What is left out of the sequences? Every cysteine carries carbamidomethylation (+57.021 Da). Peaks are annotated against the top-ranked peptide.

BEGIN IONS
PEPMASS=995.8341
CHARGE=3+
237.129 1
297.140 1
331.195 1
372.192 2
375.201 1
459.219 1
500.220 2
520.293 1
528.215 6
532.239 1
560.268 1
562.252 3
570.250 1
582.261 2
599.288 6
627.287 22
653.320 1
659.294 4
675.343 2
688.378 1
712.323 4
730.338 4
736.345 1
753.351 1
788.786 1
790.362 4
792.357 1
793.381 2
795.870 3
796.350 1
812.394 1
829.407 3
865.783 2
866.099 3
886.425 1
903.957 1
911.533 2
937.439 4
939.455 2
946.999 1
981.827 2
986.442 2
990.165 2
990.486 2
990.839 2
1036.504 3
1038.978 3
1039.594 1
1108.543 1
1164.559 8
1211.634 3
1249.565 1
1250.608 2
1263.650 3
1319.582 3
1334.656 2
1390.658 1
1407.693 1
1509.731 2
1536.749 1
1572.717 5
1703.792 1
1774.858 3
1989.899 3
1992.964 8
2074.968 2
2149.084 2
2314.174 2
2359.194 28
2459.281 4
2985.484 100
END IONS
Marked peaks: none
Top hit: no peptide assigned
Precursor neutral mass: 2984.480 Da

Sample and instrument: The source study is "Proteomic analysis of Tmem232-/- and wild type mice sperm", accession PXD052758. The sample material stems from Mus musculus. Sample details: material: sperm from caudal epididymis; time: 8 weeks old; multiplexed genotypes: Tmem232 knockout and wild type. Enzymatic digestion was performed using trypsin. The data come from timsTOF Pro. Fragments with a clear isotope pattern were recalculated as singly charged ions.